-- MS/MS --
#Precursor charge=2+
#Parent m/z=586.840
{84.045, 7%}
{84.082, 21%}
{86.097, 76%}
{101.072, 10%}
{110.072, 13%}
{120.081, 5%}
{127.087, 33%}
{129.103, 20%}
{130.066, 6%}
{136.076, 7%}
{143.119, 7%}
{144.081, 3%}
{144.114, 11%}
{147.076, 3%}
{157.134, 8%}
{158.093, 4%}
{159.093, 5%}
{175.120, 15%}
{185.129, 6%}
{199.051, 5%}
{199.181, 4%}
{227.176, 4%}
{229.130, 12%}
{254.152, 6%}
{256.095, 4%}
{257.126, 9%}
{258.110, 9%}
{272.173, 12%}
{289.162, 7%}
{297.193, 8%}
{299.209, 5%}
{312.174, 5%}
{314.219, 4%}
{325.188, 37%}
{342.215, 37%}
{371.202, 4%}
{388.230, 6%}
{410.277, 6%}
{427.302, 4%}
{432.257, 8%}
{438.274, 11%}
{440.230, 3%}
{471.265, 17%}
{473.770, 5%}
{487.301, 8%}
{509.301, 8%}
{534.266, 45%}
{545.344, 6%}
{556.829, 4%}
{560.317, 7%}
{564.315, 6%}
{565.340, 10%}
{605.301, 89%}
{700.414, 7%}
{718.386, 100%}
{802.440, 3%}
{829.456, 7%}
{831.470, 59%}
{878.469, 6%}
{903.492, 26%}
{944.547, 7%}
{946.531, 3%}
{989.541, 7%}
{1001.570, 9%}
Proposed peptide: K(+43.01)GIILAGGSGTR - 85% / something unlisted - 15%
Mods: carbamylation on K1; Monoisotopic mass: 1171.6673 Da; Bond coverage: 7 of 11
Marked peaks:
immonium L/I: 86.097
a1: 144.114
int. LA-CO: 157.134
y1-NH3: 158.093
y1: 175.120
int. LA: 185.129
int. II-CO: 199.181
int. II: 227.176
b2: 229.130
a3: 314.219
b3-NH3: 325.188
b3: 342.215
b4-NH3: 438.274
y6: 534.266
y7: 605.301
y8: 718.386
y9: 831.470
y10: 944.547
y11: 1001.570

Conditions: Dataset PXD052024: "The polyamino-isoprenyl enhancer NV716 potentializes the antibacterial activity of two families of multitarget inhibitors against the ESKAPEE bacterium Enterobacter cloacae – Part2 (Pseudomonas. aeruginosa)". Source species: Pseudomonas aeruginosa BWHPSA046. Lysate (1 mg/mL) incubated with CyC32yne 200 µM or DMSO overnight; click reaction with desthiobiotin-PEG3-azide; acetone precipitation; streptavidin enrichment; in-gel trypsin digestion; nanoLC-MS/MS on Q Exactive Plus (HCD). Proteins were proteolysed with trypsin. MS instrument: Q Exactive Plus. Peaks come from MaxQuant's processed lists, in which most multiply charged fragments are given as 1+.